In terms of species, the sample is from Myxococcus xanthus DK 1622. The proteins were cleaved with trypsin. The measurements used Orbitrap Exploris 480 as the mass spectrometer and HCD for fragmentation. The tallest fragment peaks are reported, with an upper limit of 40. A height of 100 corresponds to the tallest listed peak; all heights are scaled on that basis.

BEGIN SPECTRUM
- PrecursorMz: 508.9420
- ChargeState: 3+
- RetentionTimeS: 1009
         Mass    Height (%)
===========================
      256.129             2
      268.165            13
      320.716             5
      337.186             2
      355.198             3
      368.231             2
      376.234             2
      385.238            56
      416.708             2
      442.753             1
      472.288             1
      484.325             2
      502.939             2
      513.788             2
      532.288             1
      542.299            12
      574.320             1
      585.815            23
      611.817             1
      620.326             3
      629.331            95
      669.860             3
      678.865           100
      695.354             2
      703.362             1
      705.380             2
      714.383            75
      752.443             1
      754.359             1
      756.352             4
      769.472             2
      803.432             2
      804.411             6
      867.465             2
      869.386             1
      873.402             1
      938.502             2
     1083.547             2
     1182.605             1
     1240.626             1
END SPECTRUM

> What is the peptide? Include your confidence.
- PAVSSGAADERVPLR (0.99)

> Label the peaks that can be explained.
268.17 b_3, 320.72 y_5 2+, 337.19 b_4-H2O, 355.20 b_4, 368.23 y_3-NH3, 376.23 y_6-H2O 2+, 385.24 y_6 2+, 442.75 y_7 2+, 484.33 y_4, 502.94 p-H2O 3+, 513.79 y_9 2+, 542.30 y_10 2+, 585.82 y_11 2+, 620.33 y_12-H2O 2+, 629.33 y_12 2+, 669.86 y_13-H2O 2+, 678.87 y_13 2+, 705.38 y_14-H2O 2+, 714.38 y_14 2+, 752.44 y_6-NH3, 756.35 b_9, 769.47 y_6, 867.47 y_7-NH3, 938.50 y_8-NH3, 1240.63 y_12-NH3

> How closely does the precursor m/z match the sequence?
Error in ppm: -0.9 (calculated m/z 508.9425).

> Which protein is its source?
Dihydrolipoamide acetyltransferase component of pyruvate dehydrogenase complex (MXAN_4217, Q1D4N1), residues 175 to 189.

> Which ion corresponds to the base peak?
At m/z 678.865: y_13 2+, corresponding to the last 13 residues (VSSGAADERVPLR), charge 2+.

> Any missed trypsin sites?
1: after R11.